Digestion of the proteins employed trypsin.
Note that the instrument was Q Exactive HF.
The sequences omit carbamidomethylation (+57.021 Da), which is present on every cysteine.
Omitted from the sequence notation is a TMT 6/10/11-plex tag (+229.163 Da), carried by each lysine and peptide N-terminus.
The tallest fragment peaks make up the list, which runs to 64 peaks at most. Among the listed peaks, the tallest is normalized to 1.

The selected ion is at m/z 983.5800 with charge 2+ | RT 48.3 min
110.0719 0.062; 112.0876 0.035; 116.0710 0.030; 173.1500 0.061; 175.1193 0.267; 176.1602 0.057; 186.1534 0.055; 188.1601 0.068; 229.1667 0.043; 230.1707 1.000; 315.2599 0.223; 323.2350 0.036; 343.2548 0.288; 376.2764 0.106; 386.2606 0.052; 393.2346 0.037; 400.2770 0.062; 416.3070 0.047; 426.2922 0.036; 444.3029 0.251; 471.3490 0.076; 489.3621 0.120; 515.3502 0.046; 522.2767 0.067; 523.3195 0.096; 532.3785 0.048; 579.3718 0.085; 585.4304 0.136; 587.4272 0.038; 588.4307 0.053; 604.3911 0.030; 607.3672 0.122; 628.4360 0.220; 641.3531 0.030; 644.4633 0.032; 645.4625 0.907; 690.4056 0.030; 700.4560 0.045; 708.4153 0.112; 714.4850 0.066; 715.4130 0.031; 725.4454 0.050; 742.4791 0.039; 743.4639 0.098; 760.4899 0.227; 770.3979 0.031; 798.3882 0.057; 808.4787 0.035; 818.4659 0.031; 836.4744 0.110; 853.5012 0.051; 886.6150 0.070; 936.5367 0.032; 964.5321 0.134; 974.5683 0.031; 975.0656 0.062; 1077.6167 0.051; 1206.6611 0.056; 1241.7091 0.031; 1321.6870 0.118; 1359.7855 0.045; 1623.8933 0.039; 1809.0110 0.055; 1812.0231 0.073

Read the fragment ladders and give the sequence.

At charge 2+, a precursor m/z of 983.5800 gives a neutral mass of 1965.145 Da.

We read the y series from the C-terminus, starting from water plus a proton (19.018):
y1 175.1193: +156.1015 = R
y2 532.3785: +357.2592 = K(+229.16)
y3 645.4625: +113.0840 = L/I
y4 760.4899: +115.0274 = D
y 1359.7855: +599.2956 = an unassigned stretch
y 1623.8933: +264.1078 = a gap consistent with T + Y
From: last y ion; to: whole peptide (MH+); difference: 342.26 = L/I with the terminal +229.16

b ladder, read from the N-terminal end, beginning with a proton (1.007):
b1 343.2548: +342.2475 = L/I with the terminal +229.16
b2 444.3029: +101.0481 = T
b3 607.3672: +163.0643 = Y
b4 708.4153: +101.0481 = T
b5 836.4744: +128.0591 = Q
b6 964.5321: +128.0577 = Q
b7 1077.6167: +113.0846 = L/I
b8 1206.6611: +129.0444 = E
b9 1321.6870: +115.0259 = D
The last b ion falls 626.46 short of MH+ minus water, which corresponds to an unassigned stretch

Calculated mass 1965.130 Da; matched peptide LTYTQQLEDLKR. The mass differences alone cannot distinguish L from I.

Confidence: near certain
Peak labels: 175.1193 = y1, 532.3785 = y2, 645.4625 = y3, 760.4899 = y4, 1359.7855 = y9, 1623.8933 = y11, 343.2548 = b1, 444.3029 = b2, 607.3672 = b3, 708.4153 = b4, 836.4744 = b5, 964.5321 = b6, 1077.6167 = b7, 1206.6611 = b8, 1321.6870 = b9, 515.3502 = y2-NH3, 628.4360 = y3-NH3, 742.4791 = y4-H2O, 743.4639 = y4-NH3, 1241.7091 = y8-NH3, 426.2922 = b2-H2O, 690.4056 = b4-H2O, 818.4659 = b5-H2O, 315.2599 = a1, 416.3070 = a2, 579.3718 = a3, 808.4787 = a5, 936.5367 = a6, 974.5683 = parent-H2O++, 975.0656 = parent-NH3++, 471.3490 = LK internal, 112.0876 = imm(R-NH3), 230.1707 = tag ion